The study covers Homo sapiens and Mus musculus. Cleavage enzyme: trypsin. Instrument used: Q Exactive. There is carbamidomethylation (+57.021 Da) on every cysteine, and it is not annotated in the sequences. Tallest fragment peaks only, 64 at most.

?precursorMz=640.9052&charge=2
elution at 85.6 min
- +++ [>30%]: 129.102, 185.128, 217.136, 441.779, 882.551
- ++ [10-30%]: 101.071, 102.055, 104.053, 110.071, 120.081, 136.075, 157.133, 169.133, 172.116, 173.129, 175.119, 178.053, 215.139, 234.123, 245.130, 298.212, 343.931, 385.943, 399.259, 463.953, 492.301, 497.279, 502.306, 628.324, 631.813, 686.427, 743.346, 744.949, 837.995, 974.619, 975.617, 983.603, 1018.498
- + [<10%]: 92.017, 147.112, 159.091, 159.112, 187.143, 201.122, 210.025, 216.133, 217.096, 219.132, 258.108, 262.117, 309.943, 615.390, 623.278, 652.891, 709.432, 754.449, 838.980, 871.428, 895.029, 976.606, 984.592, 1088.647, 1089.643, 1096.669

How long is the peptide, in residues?
Its length is 13 residues.

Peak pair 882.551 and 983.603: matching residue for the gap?
Gap: 101.052 | Match: threonine (T) | Residue mass: 101.048

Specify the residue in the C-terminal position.
Lysine, written K.

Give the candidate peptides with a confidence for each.
ALLTPVAIAAGRK [0.99]

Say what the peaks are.
ion	m/z
y(1)-H2O	129.102
y(1)	147.112
a(2)	157.133
b(2)	185.128
b(3)	298.212
b(4)	399.259
y(9)²⁺	441.779
y(10)²⁺	492.301
y(5)	502.306
y(6)	615.390
y(7)	686.427
y(9)	882.551
y(10)	983.603
y(11)	1096.669

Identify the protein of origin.
Glutathione reductase, mitochondrial (GSR, P00390, Homo sapiens), residues 380 to 392 (shared; other genes: 1).

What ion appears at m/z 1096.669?
m/z 1096.669: y(11), the last 11 residues (LTPVAIAAGRK), charge 1+.

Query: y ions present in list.
y1, y5, y6, y7, y9, y10 and y11.

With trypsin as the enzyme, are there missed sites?
1, namely after R12.